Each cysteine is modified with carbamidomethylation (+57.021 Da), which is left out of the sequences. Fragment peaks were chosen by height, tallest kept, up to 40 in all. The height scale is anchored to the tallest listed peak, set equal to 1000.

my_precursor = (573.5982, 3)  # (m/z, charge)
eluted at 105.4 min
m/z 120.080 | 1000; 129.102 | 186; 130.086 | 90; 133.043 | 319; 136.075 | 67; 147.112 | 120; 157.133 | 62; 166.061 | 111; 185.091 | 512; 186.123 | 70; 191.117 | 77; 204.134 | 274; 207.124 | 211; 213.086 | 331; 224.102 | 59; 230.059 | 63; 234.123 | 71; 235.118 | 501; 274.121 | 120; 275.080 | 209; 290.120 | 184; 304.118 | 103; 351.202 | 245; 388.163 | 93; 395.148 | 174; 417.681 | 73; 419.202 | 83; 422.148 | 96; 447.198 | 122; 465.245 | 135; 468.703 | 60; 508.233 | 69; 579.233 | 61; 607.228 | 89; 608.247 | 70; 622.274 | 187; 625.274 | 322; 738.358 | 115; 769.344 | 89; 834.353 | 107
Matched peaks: 147.112 = y1, 204.134 = y2, 351.202 = y3, 465.245 = y4, 625.274 = y5, 738.358 = y6, 213.086 = b2, 447.198 = b4, 224.102 = b4^2, 607.228 = b5, 304.118 = b5^2, 834.353 = b7, 417.681 = b7^2, 129.102 = y1-H2O, 130.086 = y1-NH3, 186.123 = y2-H2O, 608.247 = y5-NH3, 185.091 = a2, 419.202 = a4, 579.233 = a5, 207.124 = int(PH-CO), 235.118 = int(PH), 274.121 = int(CL), 275.080 = int(CN), 388.163 = int(CLN), 395.148 = int(PHC), 422.148 = int(CNF), 508.233 = int(PHCL), 622.274 = int(PHCLN), 769.344 = int(PHCLNF), 120.080 = imm. F, 133.043 = imm. C(cam)
Call: (+26)-ADPHCLNFLCNFGK (0.85) / other (0.15)
Calculated mass: 1717.7705 Da; Mass error: +1.3 ppm; Species: Homo sapiens; Measured neutral mass: 1717.773 Da; Order not fixed by the main ion series: A1-D2, P3-H4, L6-N7

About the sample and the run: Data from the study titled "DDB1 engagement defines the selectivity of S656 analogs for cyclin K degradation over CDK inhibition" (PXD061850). The material is from Homo sapiens. Experimental condition: strain: OCI-AML5; material: cells. Enzymatic digestion was performed using trypsin. Instrument: Q Exactive HF, HCD.